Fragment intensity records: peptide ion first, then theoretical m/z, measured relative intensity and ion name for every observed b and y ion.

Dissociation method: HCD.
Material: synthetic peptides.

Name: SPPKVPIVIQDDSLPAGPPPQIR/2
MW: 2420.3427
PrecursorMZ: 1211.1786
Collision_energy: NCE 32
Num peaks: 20
175.119 4 y1
185.092 27 b2
282.145 8 b3
410.240 37 b4
509.308 100 b5
610.367 4 y5
707.420 9 y6
719.445 6 b7
764.441 8 y7
818.513 5 b8
932.531 31 y9
1119.136 8 y21^2+
1132.647 18 y11
1167.663 5 y22^2+
1247.674 9 y12
1362.701 6 y13
1490.760 14 y14
1603.844 11 y15
1702.912 7 y16
1913.049 68 y18

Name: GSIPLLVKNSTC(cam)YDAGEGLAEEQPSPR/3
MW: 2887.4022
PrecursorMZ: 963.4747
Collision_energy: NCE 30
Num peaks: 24
175.119 7 y1
272.172 13 y2
355.198 6 b4
359.204 3 y3
456.257 66 y4
584.315 28 y5
680.434 3 b7
713.358 29 y6
774.890 9 b14^2+
842.400 50 y7
913.437 100 y8
931.951 7 b18^2+
1026.521 18 y9
1083.543 57 y10
1110.652 1 b11
1154.529 4 y21^2+
1211.071 6 y22^2+
1212.585 13 y11
1269.607 29 y12
1316.140 13 y24^2+
1340.644 13 y13
1455.671 9 y14
1548.773 6 b14
1618.734 3 y15

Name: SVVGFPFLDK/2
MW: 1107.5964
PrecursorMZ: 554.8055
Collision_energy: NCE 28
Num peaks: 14
147.113 1 y1
187.108 55 b2
262.140 3 y2
286.176 7 b3
310.176 2 y5^2+
343.198 3 b4
375.224 4 y3
383.710 6 y6^2+
461.755 10 y8^2+
522.292 2 y4
619.345 54 y5
766.413 16 y6
823.435 81 y7
922.503 100 y8

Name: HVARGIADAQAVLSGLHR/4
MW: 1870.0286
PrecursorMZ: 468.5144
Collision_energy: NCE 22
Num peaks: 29
175.119 2 y1
237.135 1 b2
241.645 2 y4^2+
285.161 9 y5^2+
312.178 3 y2
340.518 5 b10^3+
341.703 12 y6^2+
364.197 13 b11^3+
391.238 3 y7^2+
397.219 8 b12^3+
410.725 2 b8^2+
425.262 3 y3
426.756 2 y8^2+
434.914 3 b13^3+
446.243 4 b9^2+
463.925 5 b14^3+
482.283 16 y4
510.273 32 b10^2+
545.641 3 y16^3+
545.791 100 b11^2+
566.313 2 b17^3+
569.315 41 y5
578.664 2 y17^3+
595.325 40 b12^2+
651.867 5 b13^2+
682.399 34 y6
723.894 1 b15^2+
781.468 3 y7
852.505 2 y8

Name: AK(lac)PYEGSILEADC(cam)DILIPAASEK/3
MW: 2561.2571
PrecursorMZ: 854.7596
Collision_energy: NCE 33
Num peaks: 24
147.113 8 y1
272.160 17 b2
276.155 2 y2
301.661 2 y6^2+
363.187 10 y3
434.225 8 y4
505.262 3 y5
516.274 2 b9^2+
532.277 1 b4
580.795 1 b10^2+
602.314 100 y6
661.319 5 b5
715.398 24 y7
718.341 3 b6
753.843 2 b13^2+
805.373 5 b7
828.483 22 y8
918.457 8 b8
941.567 6 y9
1031.541 5 b9
1056.594 6 y10
1160.583 5 b10
1231.620 3 b11
1346.647 2 b12

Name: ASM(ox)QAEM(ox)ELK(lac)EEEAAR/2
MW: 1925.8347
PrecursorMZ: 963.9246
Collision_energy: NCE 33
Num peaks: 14
175.119 100 y1
306.112 29 b3
317.193 40 y3
434.170 38 b4
446.236 35 y4
505.208 30 b5
575.278 60 y5
704.321 99 y6
904.437 86 y7
1017.521 82 y8
1146.564 100 y9
1293.599 41 y10
1422.642 80 y11
1493.679 39 y12

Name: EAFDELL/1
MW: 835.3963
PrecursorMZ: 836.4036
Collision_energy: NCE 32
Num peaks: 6
132.102 18 y1
201.087 96 b2
245.186 49 y2
348.155 33 b3
463.182 93 b4
592.225 100 b5

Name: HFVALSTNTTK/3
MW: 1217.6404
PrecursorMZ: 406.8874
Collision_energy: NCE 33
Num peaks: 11
147.113 32 y1
248.160 30 y2
285.135 82 b2
349.208 19 y3
384.203 73 b3
455.240 100 b4
463.251 21 y4
564.299 23 y5
568.324 11 b5
651.331 37 y6
764.415 3 y7

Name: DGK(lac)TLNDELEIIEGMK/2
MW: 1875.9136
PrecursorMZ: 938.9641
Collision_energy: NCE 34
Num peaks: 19
147.113 14 y1
173.056 4 b2
278.153 6 y2
335.175 35 y3
373.172 100 b3
464.217 45 y4
474.219 21 b4
577.301 49 y5
587.304 3 b5
690.385 24 y6
701.346 2 b6
819.428 24 y7
932.512 20 y8
1061.555 24 y9
1176.582 29 y10
1187.543 3 b10
1290.625 55 y11
1403.709 34 y12
1504.756 35 y13